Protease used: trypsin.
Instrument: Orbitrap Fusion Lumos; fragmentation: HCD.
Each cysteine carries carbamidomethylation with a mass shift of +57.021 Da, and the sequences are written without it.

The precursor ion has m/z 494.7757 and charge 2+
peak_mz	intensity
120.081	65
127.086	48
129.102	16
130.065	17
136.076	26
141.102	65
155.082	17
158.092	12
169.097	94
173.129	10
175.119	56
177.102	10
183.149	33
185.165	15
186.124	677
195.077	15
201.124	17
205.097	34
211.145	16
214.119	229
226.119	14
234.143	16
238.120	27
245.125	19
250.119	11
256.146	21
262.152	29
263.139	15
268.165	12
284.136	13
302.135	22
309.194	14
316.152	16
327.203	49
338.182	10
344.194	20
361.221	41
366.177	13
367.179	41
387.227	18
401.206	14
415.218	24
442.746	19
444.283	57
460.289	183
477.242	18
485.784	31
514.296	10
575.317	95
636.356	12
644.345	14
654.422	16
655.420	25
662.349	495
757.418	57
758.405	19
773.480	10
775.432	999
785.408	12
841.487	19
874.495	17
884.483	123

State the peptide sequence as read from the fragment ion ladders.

The precursor m/z of 494.7757 at charge 2+ translates to a neutral mass of 987.537 Da.

The y series is read from the C-terminus and starts from water plus a proton (19.018):
y1 175.119: +156.101 = R
y2 262.152: +87.033 = S
y3 361.221: +99.069 = V
y4 460.289: +99.068 = V
y5 575.317: +115.028 = D
y6 662.349: +87.032 = S
y7 775.432: +113.083 = L/I
y8 874.495: +99.063 = V
What is left from the last y ion to MH+: 114.05 = N

b ladder, read from the N-terminal end, beginning with a proton (1.007):
b2 214.119: +213.112 = a gap, perhaps G + R, or N + V
b3 327.203: +113.084 = L/I

The spectrum matches NVLSDVVSR, whose calculated mass is 987.535 Da. The mass differences alone cannot distinguish L from I.

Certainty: 99%
Ions assigned: [(775.43, "y7"), (186.12, "a2"), (662.35, "y6"), (214.12, "b2"), (460.29, "y4"), (575.32, "y5"), (757.42, "y7-H2O"), (175.12, "y1"), (327.20, "b3"), (361.22, "y3"), (262.15, "y2"), (415.22, "internal VLSD"), (302.14, "internal SDV"), (344.19, "y3-NH3"), (245.13, "y2-NH3"), (758.41, "y7-NH3"), (201.12, "internal LS"), (874.50, "y8"), (316.15, "internal LSD"), (309.19, "b3-H2O"), (401.21, "internal SDVV"), (158.09, "y1-NH3"), (173.13, "internal LS-CO")]